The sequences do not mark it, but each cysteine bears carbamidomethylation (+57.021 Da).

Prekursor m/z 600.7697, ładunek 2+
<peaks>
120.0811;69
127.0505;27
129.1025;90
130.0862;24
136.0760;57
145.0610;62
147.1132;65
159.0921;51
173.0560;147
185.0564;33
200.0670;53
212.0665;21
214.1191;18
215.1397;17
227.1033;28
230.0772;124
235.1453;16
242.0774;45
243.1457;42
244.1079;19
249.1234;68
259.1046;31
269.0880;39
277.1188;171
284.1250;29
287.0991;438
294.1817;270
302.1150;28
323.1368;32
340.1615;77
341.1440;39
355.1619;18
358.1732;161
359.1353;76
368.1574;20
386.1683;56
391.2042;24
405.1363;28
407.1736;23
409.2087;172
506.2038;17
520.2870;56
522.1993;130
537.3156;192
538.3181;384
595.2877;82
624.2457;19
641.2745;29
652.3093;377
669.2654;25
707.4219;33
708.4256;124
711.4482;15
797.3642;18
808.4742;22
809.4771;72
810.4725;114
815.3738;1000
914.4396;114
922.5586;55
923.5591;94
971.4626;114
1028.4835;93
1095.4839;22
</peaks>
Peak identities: 147.1132 y1, 294.1817 y2, 409.2087 y3, 595.2877 y4, 652.3093 y5, 815.3738 y6, 914.4396 y7, 971.4626 y8, 1028.4835 y9, 173.0560 b2, 230.0772 b3, 287.0991 b4, 386.1683 b5, 129.1025 y1-H2O, 130.0862 y1-NH3, 797.3642 y6-H2O, 212.0665 b3-H2O, 269.0880 b4-H2O, 368.1574 b5-H2O, 145.0610 a2, 259.1046 a4, 358.1732 a5, 214.1191 int GGV, 244.1079 int GW, 302.1150 int WD, 359.1353 int GWD, 407.1736 int YGW, 506.2038 int GWDF, 522.1993 int YGWD, 120.0811 imm. F, 136.0760 imm. Y, 159.0921 imm. W
Peptide: DGGGVYGWDFK
ID confidence: 99%
Monoisotopic mass: 1199.5247 Da | Cleavages seen: 9 of 10 | Protein: Dolichol-phosphate mannosyltransferase subunit 1 (LOC113494321, A0A7E5VJP1) | Protein positions: 139-149 | Taxon: Trichoplusia ni | Residues the ladder does not order: D1-G2

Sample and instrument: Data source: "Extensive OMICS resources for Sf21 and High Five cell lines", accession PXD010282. Species in the dataset: Spodoptera frugiperda and Trichoplusia ni. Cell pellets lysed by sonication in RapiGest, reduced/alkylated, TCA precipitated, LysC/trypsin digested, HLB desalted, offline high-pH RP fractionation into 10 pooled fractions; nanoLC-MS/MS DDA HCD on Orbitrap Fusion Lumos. Conditions of this sample: strain: High Five; material: cells; extract: tryptic peptides, high pH reversed-phase prefractionated; method: MaxQuant Andromeda peak list, HCD FTMS. The proteins were cleaved with trypsin. Charge deconvolution was applied to those fragments whose charge was readable.